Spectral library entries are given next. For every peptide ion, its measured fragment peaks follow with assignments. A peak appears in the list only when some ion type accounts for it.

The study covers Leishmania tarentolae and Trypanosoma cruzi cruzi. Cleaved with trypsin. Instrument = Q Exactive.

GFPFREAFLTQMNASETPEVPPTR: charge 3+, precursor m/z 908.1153
470.273, 1.00 (y(4))
795.438, 0.55 (y(7))
1112.558, 0.29 (y(10))
896.488, 0.22 (y(8))
1065.553, 0.18 (b(9))
1025.527, 0.15 (y(9))
1294.660, 0.12 (b(11))
569.343, 0.12 (y(5))
1297.639, 0.11 (y(12))
227.103, 0.11 (internal PE)
1183.601, 0.11 (y(11))
952.470, 0.11 (b(8))
1166.593, 0.09 (b(10))
1425.687, 0.08 (b(12))
805.404, 0.08 (b(7))
453.248, 0.07 (y(4)-NH3)
230.114, 0.06 (internal TQ)
1428.678, 0.06 (y(13))
806.398, 0.05 (b(14)++ 13C)
326.172, 0.05 (internal PEV)
199.108, 0.05 (internal TP)
1037.563, 0.05 (a(9))
398.222, 0.05 (y(7)++)
317.130, 0.04 (internal MNA)
1148.587, 0.04 (b(10)-H2O)
698.392, 0.04 (y(6))
1927.889, 0.04 (b(17))
373.220, 0.04 (y(3))
805.893, 0.04 (b(14)++)
1827.857, 0.04 (b(16) 13C)
1397.708, 0.03 (a(12))
601.312, 0.03 (internal PFREA)
605.320, 0.03 (b(5))
205.098, 0.03 (b(2))
328.150, 0.03 (internal ETP)
1539.756, 0.02 (b(13))
1094.547, 0.02 (y(10)-H2O)
924.472, 0.02 (a(8))
1250.619, 0.02 (y(22)-H2O++)
1826.845, 0.02 (b(16))
1007.511, 0.02 (y(9)-H2O)
Reliability: very strong